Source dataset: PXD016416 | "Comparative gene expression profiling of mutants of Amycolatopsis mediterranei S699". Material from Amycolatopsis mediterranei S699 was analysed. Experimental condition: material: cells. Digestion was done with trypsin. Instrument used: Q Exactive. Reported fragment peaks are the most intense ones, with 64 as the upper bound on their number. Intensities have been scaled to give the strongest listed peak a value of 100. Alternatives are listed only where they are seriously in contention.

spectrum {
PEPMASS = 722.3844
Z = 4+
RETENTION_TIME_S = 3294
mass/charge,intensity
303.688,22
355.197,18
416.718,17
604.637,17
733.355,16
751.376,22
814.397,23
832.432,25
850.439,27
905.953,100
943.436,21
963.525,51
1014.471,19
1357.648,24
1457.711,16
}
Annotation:
m/z 814.397: y7
m/z 943.436: y8 +E
m/z 1014.471: y9 +A
m/z 1357.648: y12 +TEL
m/z 905.953: y17^2+
m/z 751.376: b8
m/z 850.439: b9 +V
m/z 963.525: b10 +L
m/z 733.355: b8-H2O
m/z 832.432: b9-H2O
m/z 416.718: b9-H2O^2+
m/z 355.197: internal PTGV
Assignment: SPHGTVATVLLPTGVVTELAEHAWSGTR
Assignment confidence: 90%
Formula: C128H204N36O40
Mass error: +1.7 ppm
Taxon: Amycolatopsis mediterranei
Order not fixed by the main ion series: S1-T8, P12-V16, T17-L19, H22-R28